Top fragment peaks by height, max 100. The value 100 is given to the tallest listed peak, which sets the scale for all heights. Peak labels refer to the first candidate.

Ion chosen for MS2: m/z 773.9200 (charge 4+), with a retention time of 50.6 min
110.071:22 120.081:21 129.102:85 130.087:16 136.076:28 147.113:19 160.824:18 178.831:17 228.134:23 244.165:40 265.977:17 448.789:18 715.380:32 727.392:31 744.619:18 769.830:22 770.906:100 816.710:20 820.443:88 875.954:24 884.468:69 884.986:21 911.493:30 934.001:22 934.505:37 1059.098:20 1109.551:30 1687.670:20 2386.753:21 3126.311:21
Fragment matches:
  147.11 y1
  244.17 y2
  770.91 y15^2+
  884.47 y17^2+
  934.00 y18^2+
  715.38 b6
  911.49 b8
  727.39 b13^2+
  820.44 b15^2+
  129.10 y1-H2O
  130.09 y1-NH3
  875.95 y17-NH3^2+
  1109.55 b10-H2O
  228.13 internal VQ
  934.51 y18^2+ isotope
Putative peptide: KILC[+57.0215]EAPVESVVQVSGTVISRPAGQENPK (0.90)
Calculated mass: 3091.6336 Da
Mass error: +5.6 ppm
Intensity explained: 68%
Backbone bonds with an ion: 9 of 28
Protein: Aspartate--tRNA ligase, mitochondrial (DARS2, Q6PI48)
Observed mass: 3091.651 Da
Residues the ladder does not order: K1-A6, P7-V8, E9-V11, G16-N27

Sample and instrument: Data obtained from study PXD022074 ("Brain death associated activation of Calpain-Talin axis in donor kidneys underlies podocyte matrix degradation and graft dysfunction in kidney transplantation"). The sample analysed here came from Homo sapiens. The sample: run type: fraction series; material: kidney cortex biopsy, pooled; fraction: gel slice 11. The protein sample was treated with trypsin for digestion. The mass spectrometer was Q Exactive HF.